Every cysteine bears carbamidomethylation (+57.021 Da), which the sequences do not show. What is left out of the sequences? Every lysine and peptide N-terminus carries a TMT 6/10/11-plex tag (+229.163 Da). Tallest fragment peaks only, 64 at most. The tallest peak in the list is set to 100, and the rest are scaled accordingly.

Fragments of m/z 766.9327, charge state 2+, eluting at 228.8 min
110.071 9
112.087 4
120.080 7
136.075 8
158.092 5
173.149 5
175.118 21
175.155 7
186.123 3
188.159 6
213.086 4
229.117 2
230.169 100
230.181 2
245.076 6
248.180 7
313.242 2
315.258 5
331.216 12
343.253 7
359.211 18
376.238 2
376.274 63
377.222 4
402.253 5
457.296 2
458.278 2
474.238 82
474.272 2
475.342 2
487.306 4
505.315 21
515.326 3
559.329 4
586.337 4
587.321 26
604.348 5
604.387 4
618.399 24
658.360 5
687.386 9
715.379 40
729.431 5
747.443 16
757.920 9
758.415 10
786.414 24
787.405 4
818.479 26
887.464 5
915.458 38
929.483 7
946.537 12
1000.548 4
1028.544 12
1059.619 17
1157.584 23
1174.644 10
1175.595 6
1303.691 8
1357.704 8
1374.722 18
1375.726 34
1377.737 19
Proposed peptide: EDLQAQ(deam)LEK
Reliability: high
Not ruled out: none in contention
Chemical formula: C61[13C]8H115N13[15N]2O23
Theoretical neutral mass: 1531.8499 Da
Matched intensity: 71%
Bond coverage: 8 of 8
Source protein: Tektin (CHLREDRAFT_24358, A8J8F6)
Measured neutral mass: 1531.851 Da
Order taken from the database: none
Fragment matches: cleaved tag at 230.169, b(2) at 474.238, y(1) at 376.274, b(4) at 715.379, b(6) at 915.458, b(3) at 587.321, y(5) at 818.479, b(5) at 786.414, y(3) at 618.399, b(8) at 1157.584, y(2) at 505.315, b(1) at 359.211, y(7) at 1059.619, y(4) at 747.443, a(1) at 331.216, b(7) at 1028.544, y(6) at 946.537, p-NH3^2 at 758.415, y(8) at 1174.644, a(4) at 687.386, p-H2O^2 at 757.920, a(6) at 887.464, y(4)-H2O at 729.431, a(3) at 559.329, y(2)-H2O at 487.306, a(7) at 1000.548, internal DL at 229.117

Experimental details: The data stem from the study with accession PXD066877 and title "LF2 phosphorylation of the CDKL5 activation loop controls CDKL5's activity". Source species: Chlamydomonas reinhardtii. Recorded for this sample: method: TMT 6-plex, Q Exactive Plus. The digesting enzyme was trypsin. The fragments were produced by HCD.